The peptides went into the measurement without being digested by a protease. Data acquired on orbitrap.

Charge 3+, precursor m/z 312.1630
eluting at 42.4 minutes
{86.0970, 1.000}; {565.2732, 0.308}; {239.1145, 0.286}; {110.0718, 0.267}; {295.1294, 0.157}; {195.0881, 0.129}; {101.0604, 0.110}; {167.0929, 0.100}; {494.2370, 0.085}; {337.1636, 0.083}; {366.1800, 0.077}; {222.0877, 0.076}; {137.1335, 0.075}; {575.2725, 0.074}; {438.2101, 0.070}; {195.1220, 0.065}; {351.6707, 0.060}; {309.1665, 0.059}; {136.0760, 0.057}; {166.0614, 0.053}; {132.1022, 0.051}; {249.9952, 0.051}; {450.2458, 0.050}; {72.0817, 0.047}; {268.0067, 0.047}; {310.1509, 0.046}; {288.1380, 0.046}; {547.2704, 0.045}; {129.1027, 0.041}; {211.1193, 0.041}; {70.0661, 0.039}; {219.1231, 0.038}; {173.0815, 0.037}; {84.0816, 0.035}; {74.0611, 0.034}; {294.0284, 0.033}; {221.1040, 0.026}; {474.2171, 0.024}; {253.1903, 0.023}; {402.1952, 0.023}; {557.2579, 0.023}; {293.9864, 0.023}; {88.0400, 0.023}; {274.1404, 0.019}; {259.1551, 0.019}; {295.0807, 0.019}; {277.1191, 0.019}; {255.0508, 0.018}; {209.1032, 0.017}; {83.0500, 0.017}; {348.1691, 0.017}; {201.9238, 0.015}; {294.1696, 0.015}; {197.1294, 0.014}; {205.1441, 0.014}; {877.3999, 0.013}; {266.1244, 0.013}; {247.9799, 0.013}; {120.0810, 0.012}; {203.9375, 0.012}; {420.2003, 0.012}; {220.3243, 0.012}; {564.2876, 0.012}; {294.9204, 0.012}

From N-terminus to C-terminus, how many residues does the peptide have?
9 residues long.

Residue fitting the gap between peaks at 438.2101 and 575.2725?
The gap is 137.0624, which matches histidine (H), residue mass 137.0589.

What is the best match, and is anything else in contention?
- THAGAHLDL (99%)

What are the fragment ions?
L/I immonium = 86.0970, b2 = 239.1145, H immonium = 110.0718, internal HAGA = 337.1636, internal HLD = 366.1800, b6 = 575.2725, b5 = 438.2101, y1 = 132.1022, b3 = 310.1509, b6²⁺ = 288.1380, a2 = 211.1193, a1 = 74.0611, b2-H2O = 221.1040, b8²⁺ = 402.1952, b6-H2O = 557.2579, D immonium = 88.0400, internal HA = 209.1032, internal HAG = 266.1244, b5-H2O = 420.2003

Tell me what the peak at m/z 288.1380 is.
m/z: 288.1380 | Ion: b6²⁺ | Description: the first 6 residues (THAGAH), charge 2+

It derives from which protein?
Splicing factor 3A subunit 3 (SF3A3, Q12874), residues 238 to 246.

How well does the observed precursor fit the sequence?
Calc. m/z 312.1629, error +0.4 ppm.

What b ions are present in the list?
b2, b3, b5, b6 and b8.